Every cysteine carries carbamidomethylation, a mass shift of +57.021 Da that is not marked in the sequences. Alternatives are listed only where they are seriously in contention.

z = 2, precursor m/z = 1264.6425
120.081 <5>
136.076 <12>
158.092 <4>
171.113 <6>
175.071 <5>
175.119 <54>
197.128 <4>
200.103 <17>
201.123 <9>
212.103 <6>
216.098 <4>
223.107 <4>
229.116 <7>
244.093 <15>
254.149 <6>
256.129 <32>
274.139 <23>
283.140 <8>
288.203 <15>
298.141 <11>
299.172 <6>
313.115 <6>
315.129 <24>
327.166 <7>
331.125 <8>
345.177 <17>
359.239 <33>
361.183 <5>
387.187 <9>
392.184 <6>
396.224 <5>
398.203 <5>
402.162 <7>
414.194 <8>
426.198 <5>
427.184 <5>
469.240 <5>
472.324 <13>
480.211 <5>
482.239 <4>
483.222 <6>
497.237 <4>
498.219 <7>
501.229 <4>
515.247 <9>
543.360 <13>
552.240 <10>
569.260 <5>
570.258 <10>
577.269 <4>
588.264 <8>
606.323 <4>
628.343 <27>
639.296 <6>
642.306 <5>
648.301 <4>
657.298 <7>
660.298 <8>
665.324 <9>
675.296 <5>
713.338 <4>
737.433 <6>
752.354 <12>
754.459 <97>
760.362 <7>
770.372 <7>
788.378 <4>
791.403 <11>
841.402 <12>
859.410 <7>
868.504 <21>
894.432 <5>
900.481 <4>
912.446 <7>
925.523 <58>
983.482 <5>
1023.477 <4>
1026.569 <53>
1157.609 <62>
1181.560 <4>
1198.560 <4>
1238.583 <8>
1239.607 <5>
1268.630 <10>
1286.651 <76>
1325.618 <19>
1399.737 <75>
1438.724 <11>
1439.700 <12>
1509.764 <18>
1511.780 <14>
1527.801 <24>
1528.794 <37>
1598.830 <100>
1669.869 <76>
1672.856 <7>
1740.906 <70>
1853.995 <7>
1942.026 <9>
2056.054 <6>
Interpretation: SSVAQDSLAAAQLEMTGNPNALALR
Match confidence: near certain, 99%
Not ruled out: none
Modified residues: none; Chemical formula: C105H178N32O38S; Precursor mass error: +0.2 ppm; Intensity explained: 76%; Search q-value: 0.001; Measured neutral mass: 2527.270 Da; Order not shown by the fragments: P19-N20
Fragment assignments:
y1-NH3	158.092
int. VA	171.113
b2	175.071
y1	175.119
int. AQ	200.103
int. SL	201.123
int. NP	212.103
int. QD-CO	216.098
int. QD	244.093
b3-H2O	256.129
b3	274.139
int. PNA	283.140
y2	288.203
int. VAQ	299.172
int. QDS-H2O	313.115
int. AQD	315.129
b4-H2O	327.166
int. QDS	331.125
b4	345.177
y3	359.239
int. DSLA	387.187
int. PNAL	396.224
int. AQDS	402.162
y4	472.324
y5	543.360
b6-H2O	570.258
b6	588.264
b7	675.296
y7-NH3	737.433
y7	754.459
b8-H2O	770.372
b8	788.378
y15-NH3++	791.403
b9-H2O	841.402
b9	859.410
y8	868.504
b10-H2O	912.446
y9	925.523
b11-H2O	983.482
y10	1026.569
y11	1157.609
y12	1286.651
y13	1399.737
y14	1527.801
y14 isotope	1528.794
y15	1598.830
y16	1669.869
y17	1740.906
y18	1853.995
y20	2056.054

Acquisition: Species in the dataset: Spodoptera frugiperda and Trichoplusia ni. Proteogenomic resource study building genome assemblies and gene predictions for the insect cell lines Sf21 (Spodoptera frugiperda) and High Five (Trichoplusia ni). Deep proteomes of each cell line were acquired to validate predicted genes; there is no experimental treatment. Conditions of this sample: strain: Sf21; material: cells; extract: tryptic peptides, high pH reversed-phase prefractionated; method: MaxQuant Andromeda peak list, HCD FTMS. Protein cleavage by trypsin. Peaks come from MaxQuant's processed lists, in which most multiply charged fragments are given as 1+.